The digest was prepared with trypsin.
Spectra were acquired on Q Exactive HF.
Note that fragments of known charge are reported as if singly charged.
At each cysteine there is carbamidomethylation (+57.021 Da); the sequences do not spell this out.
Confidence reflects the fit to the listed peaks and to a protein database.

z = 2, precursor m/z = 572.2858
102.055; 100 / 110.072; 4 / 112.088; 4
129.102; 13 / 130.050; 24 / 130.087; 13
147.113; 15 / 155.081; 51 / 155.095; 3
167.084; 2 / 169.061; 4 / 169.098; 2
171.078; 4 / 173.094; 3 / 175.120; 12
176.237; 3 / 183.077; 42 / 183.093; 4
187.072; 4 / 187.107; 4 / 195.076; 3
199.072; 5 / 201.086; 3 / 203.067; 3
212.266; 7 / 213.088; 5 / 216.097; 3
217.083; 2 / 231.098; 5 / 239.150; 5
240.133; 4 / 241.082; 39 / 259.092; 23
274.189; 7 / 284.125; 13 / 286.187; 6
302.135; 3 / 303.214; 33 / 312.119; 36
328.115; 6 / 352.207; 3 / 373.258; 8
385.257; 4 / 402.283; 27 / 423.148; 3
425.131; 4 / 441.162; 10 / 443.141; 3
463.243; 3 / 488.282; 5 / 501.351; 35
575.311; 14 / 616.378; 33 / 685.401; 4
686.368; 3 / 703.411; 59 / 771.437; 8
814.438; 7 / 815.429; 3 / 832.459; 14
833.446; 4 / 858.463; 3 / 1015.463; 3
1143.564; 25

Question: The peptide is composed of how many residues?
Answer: Its length is 10 residues.

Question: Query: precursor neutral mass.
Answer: The calculation (m/z − 1.00728) × 2 returns 1142.557 Da.

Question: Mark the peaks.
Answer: 102.055 immonium E; 112.088 immonium R-NH3; 129.102 y1-H2O; 130.087 y1-NH3; 147.113 y1; 155.081 a2; 173.094 int. AE-CO; 183.077 b2; 199.072 int. ES-H2O; 201.086 int. AE; 203.067 int. SD; 217.083 int. ES; 231.098 int. EE-CO; 241.082 int. EE-H2O; 259.092 int. EE; 284.125 a3; 286.187 y2-NH3; 302.135 int. SDV; 303.214 y2; 312.119 b3; 352.207 y6^2; 385.257 y3-NH3; 402.283 y3; 423.148 b4-H2O; 441.162 b4; 501.351 y4; 616.378 y5; 685.401 y6-H2O; 703.411 y6; 814.438 y7-H2O; 815.429 y7-NH3; 832.459 y7; 1143.564 prec

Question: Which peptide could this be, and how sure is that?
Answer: (-17.03)-QAEESDVVRK
Confidence: secure, 99%
Also possible: none found